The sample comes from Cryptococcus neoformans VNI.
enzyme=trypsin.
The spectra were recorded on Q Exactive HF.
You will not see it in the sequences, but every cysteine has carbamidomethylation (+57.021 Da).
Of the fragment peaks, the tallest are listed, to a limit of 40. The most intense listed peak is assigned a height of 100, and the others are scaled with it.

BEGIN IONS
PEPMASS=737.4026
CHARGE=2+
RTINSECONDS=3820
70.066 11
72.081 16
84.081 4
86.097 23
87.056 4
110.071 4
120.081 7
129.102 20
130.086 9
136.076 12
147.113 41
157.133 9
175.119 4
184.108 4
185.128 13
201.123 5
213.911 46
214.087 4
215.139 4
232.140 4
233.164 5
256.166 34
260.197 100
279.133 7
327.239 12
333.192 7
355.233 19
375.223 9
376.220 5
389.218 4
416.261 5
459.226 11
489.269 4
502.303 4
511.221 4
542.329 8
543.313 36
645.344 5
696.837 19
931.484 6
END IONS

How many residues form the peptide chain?
14 residues in total.

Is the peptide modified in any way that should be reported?
Yes; deamidation on N12.

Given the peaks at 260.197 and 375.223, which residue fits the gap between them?
The distance between the peaks is 115.026, which fits the residue mass of asparagine (N) with deamidation, 115.027.

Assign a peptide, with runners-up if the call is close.
- AIAVFGEKDPAN(deam)IK, secure, 99%

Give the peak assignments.
260.197 -> y2, 147.113 -> y1, 543.313 -> y5, 256.166 -> b3, 86.097 -> imm L/I, 129.102 -> y1-H2O, 355.233 -> b4, 72.081 -> imm V, 185.128 -> b2, 327.239 -> a4, 70.066 -> imm P, 157.133 -> a2, 375.223 -> y3, 130.086 -> y1-NH3, 120.081 -> imm F, 931.484 -> b9, 645.344 -> y12²⁺, 84.081 -> imm K-NH3, 502.303 -> b5